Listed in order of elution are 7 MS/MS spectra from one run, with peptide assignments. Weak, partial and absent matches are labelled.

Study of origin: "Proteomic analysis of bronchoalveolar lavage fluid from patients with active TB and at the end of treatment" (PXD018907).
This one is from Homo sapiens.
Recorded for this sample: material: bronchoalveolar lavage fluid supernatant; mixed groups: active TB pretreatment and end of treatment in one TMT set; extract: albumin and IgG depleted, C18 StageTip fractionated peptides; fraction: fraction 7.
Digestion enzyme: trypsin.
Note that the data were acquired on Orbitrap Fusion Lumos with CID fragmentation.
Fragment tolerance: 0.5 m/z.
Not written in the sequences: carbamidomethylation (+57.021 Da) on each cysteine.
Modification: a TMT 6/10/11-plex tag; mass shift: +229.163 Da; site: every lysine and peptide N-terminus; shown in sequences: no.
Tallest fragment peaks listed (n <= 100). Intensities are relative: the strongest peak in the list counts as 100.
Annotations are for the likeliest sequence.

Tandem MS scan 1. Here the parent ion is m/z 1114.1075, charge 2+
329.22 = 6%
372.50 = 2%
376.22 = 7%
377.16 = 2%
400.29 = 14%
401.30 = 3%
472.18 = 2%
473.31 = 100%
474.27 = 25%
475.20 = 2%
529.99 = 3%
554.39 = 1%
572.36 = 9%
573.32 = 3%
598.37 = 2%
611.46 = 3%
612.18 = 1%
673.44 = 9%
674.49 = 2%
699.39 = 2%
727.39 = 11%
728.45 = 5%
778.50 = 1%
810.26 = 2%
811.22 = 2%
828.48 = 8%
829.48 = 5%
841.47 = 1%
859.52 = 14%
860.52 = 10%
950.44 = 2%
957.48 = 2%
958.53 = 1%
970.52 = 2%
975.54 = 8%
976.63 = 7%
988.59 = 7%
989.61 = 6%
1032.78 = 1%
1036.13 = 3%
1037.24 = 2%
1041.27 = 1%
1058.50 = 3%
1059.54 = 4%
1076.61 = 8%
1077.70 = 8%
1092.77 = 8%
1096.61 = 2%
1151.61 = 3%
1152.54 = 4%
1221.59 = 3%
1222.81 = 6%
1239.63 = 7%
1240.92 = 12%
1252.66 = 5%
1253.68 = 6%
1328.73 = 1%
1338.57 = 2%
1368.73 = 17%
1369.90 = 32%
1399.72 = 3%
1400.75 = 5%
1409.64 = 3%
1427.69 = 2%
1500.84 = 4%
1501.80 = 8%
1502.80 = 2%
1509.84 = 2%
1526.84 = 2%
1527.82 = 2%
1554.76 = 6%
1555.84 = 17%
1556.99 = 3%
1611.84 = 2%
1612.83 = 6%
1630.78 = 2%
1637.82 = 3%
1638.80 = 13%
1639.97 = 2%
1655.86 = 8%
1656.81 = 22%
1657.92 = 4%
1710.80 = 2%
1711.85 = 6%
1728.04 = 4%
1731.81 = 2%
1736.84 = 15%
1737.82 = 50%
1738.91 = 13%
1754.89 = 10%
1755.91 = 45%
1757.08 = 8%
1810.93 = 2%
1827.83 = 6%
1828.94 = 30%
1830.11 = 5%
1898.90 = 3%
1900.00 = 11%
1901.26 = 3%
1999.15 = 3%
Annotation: {"376.22": "y1 +K", "473.31": "y2 +P", "572.36": "y3 +V", "673.44": "y4 +T", "859.52": "y5 +W", "988.59": "y6 +E", "1151.61": "y7 +Y", "1252.66": "y8 +T", "1399.72": "y9 +F", "1500.84": "y10 +T", "1827.83": "y13 +PTE", "1898.90": "y14 +A", "329.22": "b1 +V", "400.29": "b2 +A", "598.37": "b4 +PT", "727.39": "b5 +E", "828.48": "b6 +T", "975.54": "b7 +F", "1076.61": "b8 +T", "1239.63": "b9 +Y", "1368.73": "b10 +E", "1554.76": "b11 +W", "1655.86": "b12 +T", "1754.89": "b13 +V", "554.39": "y3-H2O", "970.52": "y6-H2O", "1611.84": "y11-H2O", "1612.83": "y11-NH3", "1810.93": "y13-NH3", "957.48": "b7-H2O", "1058.50": "b8-H2O", "1059.54": "b8-NH3", "1221.59": "b9-H2O", "1637.82": "b12-H2O", "1638.80": "b12-NH3", "1736.84": "b13-H2O", "1737.82": "b13-NH3", "377.16": "y1 iso1", "401.30": "b2 iso1", "474.27": "y2 iso1", "573.32": "y3 iso1", "674.49": "y4 iso1", "728.45": "b5 iso1", "829.48": "b6 iso1", "1639.97": "b12-NH3 iso1", "1738.91": "b13-NH3 iso1"}
Likeliest peptide: VAPTETFTYEWTVPK
Probability correct: 99%

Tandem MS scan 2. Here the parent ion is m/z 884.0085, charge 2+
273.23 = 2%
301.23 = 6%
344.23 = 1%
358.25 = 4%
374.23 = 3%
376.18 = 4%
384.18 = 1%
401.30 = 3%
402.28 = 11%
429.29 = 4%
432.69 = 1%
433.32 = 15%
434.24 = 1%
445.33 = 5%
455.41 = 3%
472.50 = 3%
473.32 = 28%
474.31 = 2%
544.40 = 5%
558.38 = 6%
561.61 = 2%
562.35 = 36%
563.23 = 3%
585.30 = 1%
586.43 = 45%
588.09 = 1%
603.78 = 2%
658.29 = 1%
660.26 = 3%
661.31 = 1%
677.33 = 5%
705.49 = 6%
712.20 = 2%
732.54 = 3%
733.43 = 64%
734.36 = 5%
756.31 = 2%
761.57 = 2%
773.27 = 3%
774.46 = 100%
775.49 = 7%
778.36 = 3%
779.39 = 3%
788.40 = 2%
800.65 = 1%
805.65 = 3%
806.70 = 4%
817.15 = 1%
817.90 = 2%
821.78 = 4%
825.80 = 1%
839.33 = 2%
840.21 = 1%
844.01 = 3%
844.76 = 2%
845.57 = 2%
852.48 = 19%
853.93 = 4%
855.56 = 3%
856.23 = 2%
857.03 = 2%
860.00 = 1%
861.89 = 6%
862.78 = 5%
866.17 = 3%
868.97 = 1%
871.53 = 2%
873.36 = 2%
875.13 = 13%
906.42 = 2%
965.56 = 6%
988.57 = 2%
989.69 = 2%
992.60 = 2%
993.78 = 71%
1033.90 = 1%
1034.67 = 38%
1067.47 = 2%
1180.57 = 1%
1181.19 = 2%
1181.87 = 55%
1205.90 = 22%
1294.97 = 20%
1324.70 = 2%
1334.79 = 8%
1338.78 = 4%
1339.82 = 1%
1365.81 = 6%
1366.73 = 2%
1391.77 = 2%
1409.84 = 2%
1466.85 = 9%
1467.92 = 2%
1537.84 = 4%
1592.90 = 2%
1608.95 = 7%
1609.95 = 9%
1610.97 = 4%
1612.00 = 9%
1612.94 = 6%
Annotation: {"376.18": "y1 +K", "433.32": "y2 +G", "562.35": "y3 +E", "677.33": "y4 +D", "774.46": "y5 +P", "1034.67": "y7 +FL", "1181.87": "y8 +F", "1365.81": "y10 +AI", "1466.85": "y11 +T", "301.23": "b1 +A", "402.28": "b2 +T", "473.32": "b3 +A", "586.43": "b4 +I", "733.43": "b5 +F", "993.78": "b7 +FL", "1205.90": "b9 +PD", "1334.79": "b10 +E", "1391.77": "b11 +G", "358.25": "y1-H2O", "544.40": "y3-H2O", "455.41": "b3-H2O", "374.23": "a2", "445.33": "a3", "558.38": "a4", "705.49": "a5", "852.48": "a6", "875.13": "prec-H2O 2+", "434.24": "y2 iso1", "474.31": "b3 iso1", "563.23": "y3 iso1", "734.36": "b5 iso1", "775.49": "y5 iso1", "1366.73": "y10 iso1", "1467.92": "y11 iso1"}
Likeliest peptide: ATAIFFLPDEGK
Probability correct: 99%

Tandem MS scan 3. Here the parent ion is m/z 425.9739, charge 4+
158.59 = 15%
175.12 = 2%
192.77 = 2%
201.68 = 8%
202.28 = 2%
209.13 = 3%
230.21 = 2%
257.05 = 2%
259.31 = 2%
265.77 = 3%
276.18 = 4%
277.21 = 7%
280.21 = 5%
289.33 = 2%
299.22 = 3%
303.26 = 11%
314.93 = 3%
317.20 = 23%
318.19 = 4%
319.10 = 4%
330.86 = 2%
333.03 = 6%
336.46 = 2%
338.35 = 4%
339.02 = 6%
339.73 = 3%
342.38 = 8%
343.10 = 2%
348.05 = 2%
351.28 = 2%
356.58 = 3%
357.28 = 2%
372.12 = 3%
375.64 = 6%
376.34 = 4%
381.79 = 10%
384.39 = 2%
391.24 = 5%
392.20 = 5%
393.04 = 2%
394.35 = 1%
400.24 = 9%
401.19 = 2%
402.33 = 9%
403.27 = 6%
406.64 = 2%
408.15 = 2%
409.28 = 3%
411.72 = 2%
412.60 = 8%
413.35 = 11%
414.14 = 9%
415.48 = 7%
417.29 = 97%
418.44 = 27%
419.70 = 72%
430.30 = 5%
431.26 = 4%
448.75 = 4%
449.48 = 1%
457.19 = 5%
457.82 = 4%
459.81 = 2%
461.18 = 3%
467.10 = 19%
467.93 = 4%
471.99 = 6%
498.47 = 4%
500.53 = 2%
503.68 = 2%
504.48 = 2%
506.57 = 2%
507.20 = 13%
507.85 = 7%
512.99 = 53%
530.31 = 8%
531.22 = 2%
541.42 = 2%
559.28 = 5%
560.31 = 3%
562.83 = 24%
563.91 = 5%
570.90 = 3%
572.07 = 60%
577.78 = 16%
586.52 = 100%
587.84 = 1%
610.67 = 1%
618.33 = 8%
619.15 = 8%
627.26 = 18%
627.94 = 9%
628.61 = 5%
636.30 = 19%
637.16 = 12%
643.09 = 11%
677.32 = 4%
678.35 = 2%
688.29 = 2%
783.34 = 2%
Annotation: none
Likeliest peptide: no confident match

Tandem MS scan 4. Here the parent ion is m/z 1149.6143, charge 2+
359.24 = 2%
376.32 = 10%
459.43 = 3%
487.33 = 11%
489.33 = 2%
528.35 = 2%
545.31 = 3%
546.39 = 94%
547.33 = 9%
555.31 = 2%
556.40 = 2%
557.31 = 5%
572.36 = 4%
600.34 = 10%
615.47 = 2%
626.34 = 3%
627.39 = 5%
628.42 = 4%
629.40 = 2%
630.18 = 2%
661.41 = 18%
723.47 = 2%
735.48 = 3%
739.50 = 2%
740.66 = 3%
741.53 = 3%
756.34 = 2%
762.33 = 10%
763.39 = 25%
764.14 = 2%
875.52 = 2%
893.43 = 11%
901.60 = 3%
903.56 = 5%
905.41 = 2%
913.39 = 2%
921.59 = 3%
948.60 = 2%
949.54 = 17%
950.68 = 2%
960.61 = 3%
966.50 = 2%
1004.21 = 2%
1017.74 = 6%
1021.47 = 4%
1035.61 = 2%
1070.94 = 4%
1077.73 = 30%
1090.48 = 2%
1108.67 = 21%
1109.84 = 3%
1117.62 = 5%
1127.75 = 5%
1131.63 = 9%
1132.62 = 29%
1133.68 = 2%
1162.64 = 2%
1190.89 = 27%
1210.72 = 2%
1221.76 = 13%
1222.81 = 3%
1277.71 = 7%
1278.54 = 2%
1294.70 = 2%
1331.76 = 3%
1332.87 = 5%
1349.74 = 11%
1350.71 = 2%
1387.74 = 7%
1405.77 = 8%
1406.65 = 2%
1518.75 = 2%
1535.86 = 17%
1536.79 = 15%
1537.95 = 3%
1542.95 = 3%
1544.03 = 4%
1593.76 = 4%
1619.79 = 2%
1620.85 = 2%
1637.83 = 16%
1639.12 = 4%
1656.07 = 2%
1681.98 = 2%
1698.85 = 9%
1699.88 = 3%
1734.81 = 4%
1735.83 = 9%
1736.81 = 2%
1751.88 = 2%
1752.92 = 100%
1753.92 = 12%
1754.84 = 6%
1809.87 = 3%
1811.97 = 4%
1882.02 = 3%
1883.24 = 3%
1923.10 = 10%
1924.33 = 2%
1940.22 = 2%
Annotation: {"376.32": "y1 +K", "489.33": "y2 +I", "546.39": "y3 +G", "661.41": "y4 +N[Deamidated]", "762.33": "y5 +T", "893.43": "y6 +M", "1108.67": "y8 +SQ", "1221.76": "y9 +L", "1349.74": "y10 +Q", "1535.86": "y11 +W", "1698.85": "y12 +Y", "1811.97": "y13 +L", "487.33": "b2 +EQ", "600.34": "b3 +L", "763.39": "b4 +Y", "949.54": "b5 +W", "1077.73": "b6 +Q", "1277.71": "b8 +LS", "1405.77": "b9 +Q", "1637.83": "b11 +MT", "1752.92": "b12 +N[Deamidated]", "1809.87": "b13 +G", "875.52": "y6-H2O", "1331.76": "y10-H2O", "1387.74": "b9-H2O", "1619.79": "b11-H2O", "1734.81": "b12-H2O", "1735.83": "b12-NH3", "459.43": "a2", "572.36": "a3", "735.48": "a4", "921.59": "a5", "1923.10": "b14 or y14-NH3", "547.33": "y3 iso1", "950.68": "b5 iso1", "1109.84": "y8 iso1", "1222.81": "y9 iso1", "1278.54": "b8 iso1", "1350.71": "y10 iso1", "1406.65": "b9 iso1", "1699.88": "y12 iso1", "1736.81": "b12-NH3 iso1", "1753.92": "b12 iso1"}
Likeliest peptide: EQLYWQLSQMTN[Deamidated]GIK
Probability correct: 98%

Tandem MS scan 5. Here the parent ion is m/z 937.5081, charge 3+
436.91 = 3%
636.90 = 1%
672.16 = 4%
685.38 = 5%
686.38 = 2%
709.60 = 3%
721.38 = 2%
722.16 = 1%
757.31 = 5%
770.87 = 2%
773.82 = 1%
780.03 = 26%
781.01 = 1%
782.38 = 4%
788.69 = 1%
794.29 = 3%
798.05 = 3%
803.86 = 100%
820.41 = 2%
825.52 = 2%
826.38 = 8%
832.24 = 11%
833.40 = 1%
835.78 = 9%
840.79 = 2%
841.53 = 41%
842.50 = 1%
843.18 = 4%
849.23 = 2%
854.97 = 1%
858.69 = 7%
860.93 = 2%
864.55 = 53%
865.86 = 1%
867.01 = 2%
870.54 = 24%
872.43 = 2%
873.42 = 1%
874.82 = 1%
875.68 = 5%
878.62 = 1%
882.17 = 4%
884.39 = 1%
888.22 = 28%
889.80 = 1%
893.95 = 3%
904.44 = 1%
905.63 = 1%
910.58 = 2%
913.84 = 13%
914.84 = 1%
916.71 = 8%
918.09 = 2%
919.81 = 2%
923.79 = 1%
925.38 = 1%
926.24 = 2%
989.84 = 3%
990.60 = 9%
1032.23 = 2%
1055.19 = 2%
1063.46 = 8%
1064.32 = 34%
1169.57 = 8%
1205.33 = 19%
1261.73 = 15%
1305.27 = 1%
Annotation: {"832.24": "y8", "757.31": "b3 +KVA", "721.38": "b10 2+", "825.52": "b12 2+ +AH", "989.84": "b15 2+ +VDD", "780.03": "b18 3+ +M[Oxidation]PN", "803.86": "b19 3+ +A", "841.53": "b20 3+ +L", "833.40": "y8 iso1"}
Likeliest peptide: KVADALTNAVAHVDDM[Oxidation]PNALSAL
Probability correct: 70%

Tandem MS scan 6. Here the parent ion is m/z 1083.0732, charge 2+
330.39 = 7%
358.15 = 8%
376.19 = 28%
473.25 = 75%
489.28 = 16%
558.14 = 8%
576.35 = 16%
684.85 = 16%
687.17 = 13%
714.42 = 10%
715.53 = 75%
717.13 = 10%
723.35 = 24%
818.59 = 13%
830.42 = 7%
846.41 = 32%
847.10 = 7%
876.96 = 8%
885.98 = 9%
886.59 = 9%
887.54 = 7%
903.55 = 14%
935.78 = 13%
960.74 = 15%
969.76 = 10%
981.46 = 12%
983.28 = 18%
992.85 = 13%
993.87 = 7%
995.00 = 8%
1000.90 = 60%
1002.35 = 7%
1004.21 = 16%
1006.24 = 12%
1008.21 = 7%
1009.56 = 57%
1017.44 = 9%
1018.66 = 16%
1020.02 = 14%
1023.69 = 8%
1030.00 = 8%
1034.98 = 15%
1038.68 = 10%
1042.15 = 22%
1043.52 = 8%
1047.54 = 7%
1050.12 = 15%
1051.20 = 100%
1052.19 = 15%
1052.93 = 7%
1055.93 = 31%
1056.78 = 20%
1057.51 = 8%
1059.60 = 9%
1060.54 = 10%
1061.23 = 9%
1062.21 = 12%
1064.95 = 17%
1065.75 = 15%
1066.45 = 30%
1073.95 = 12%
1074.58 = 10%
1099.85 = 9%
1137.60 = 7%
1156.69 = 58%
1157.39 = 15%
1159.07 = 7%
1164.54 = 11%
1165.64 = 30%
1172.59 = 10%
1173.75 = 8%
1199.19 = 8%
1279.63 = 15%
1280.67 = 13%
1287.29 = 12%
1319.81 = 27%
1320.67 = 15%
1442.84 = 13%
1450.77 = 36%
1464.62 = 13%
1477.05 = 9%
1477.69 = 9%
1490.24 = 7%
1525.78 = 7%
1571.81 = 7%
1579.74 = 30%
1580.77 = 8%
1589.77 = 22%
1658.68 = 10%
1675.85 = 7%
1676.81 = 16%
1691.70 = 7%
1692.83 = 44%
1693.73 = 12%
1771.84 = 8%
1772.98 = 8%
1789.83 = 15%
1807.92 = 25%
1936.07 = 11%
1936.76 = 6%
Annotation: {"376.19": "y1 +K", "489.28": "y2 +I", "576.35": "y3 +S", "723.35": "y4 +F", "886.59": "y5 +Y", "1000.90": "y6 +N", "1099.85": "y7 +V", "1156.69": "y8 +G", "1319.81": "y9 +Y", "1450.77": "y10 +M", "1579.74": "y11 +E", "1692.83": "y12 +L", "847.10": "y12 2+", "1807.92": "y13 +D", "358.15": "b1 +Q", "473.25": "b2 +D", "715.53": "b4 +LE", "846.41": "b5 +M", "1009.56": "b6 +Y", "1066.45": "b7 +G", "1165.64": "b8 +V", "1279.63": "b9 +N", "1442.84": "b10 +Y", "1589.77": "b11 +F", "1676.81": "b12 +S", "1789.83": "b13 +I", "1675.85": "y12-NH3", "1571.81": "b11-H2O", "1658.68": "b12-H2O", "1771.84": "b13-H2O", "330.39": "a1", "981.46": "a6", "1137.60": "a8", "1073.95": "prec-H2O 2+", "1280.67": "b9 iso1", "1320.67": "y9 iso1", "1580.77": "y11 iso1", "1693.73": "y12 iso1"}
Likeliest peptide: QDLEMYGVNYFSIK
Probability correct: 99%

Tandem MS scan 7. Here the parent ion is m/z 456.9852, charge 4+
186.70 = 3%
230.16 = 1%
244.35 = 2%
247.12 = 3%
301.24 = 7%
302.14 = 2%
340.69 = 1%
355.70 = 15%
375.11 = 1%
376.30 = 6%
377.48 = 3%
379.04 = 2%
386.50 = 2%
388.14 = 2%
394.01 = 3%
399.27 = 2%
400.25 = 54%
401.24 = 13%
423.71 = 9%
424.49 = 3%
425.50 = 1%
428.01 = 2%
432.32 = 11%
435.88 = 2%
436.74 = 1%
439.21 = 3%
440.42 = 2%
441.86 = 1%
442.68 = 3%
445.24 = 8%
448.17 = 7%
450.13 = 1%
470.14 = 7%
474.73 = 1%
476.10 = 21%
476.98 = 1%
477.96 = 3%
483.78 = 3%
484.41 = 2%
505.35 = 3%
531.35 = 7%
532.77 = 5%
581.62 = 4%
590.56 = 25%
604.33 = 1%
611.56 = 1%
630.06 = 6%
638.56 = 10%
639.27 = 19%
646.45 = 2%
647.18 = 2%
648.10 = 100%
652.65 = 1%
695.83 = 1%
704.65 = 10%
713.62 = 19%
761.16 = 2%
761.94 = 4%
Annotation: none
Likeliest peptide: unidentified